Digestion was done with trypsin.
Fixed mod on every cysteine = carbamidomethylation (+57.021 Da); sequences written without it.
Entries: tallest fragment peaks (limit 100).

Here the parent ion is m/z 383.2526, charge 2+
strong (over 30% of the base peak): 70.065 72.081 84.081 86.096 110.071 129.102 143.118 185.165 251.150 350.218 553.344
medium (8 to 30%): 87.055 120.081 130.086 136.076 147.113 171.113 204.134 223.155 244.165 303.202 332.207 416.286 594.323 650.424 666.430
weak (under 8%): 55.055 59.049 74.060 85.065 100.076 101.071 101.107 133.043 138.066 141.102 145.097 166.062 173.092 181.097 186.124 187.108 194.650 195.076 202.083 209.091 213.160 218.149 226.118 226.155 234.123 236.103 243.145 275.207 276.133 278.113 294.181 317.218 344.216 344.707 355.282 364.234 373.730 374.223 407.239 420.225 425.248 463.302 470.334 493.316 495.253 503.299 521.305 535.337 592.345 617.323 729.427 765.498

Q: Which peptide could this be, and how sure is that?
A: VLHIVGK [99%]

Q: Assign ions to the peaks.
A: V immonium = 72.081; K-NH3 immonium = 84.081; L/I immonium = 86.096; K immonium = 101.107; H immonium = 110.071; y1-H2O = 129.102; y1-NH3 = 130.086; y1 = 147.113; a2 = 185.165; y2-H2O = 186.124; y2-NH3 = 187.108; y2 = 204.134; b2 = 213.160; LH-CO internal = 223.155; LH internal = 251.150; y3 = 303.202; b3-H2O = 332.207; b3 = 350.218; LHI internal = 364.234; HIVG internal = 407.239; y4 = 416.286; b4 = 463.302; y5 = 553.344; y6 = 666.430; precursor = 765.498